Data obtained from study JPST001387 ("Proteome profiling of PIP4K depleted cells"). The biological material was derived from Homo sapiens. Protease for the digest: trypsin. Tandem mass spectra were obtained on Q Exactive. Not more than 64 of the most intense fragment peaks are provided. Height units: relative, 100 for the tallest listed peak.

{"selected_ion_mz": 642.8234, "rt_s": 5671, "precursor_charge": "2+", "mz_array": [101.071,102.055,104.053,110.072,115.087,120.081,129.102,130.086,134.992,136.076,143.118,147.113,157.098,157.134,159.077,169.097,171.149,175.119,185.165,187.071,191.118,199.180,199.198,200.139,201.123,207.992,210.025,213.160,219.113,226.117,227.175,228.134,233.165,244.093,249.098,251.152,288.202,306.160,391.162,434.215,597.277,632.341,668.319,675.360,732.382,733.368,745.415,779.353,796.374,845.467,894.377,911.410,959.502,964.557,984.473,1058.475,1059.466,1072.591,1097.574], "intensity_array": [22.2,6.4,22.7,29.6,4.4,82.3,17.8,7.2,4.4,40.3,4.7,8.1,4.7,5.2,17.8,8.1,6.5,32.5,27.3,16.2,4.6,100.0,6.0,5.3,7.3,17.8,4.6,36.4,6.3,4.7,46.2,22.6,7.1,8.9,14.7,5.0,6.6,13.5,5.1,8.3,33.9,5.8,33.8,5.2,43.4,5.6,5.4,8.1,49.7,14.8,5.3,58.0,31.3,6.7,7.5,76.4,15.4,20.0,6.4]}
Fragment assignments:
| m/z | ion |
|---|---|
| 175.119 | y1 +R |
| 306.160 | y2 +M |
| 434.215 | y3 +Q |
| 597.277 | y4 +Y |
| 668.319 | y5 +A |
| 796.374 | y6 +Q |
| 911.410 | y7 +D |
| 1058.475 | y8 +F |
| 227.175 | b2 +LL |
| 779.353 | y6-NH3 |
| 894.377 | y7-NH3 |
| 199.180 | a2 |
| 244.093 | internal-DQ |
| 391.162 | internal-FDQ |
| 101.071 | imm Q |
| 104.053 | imm M |
| 120.081 | imm F |
| 136.076 | imm Y |
Possible identities:
1. LLFDQAYQMR: 99%
Theoretical neutral mass: 1283.6332 Da; Precursor mass error: -0.8 ppm; Share of listed intensity explained: 57%; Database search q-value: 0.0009; Source protein: ATPase family AAA domain-containing protein 2 (ATAD2, Q6PL18); Protein positions: 515-524; Neutral mass: 1283.632 Da; Order not fixed by the main ion series: none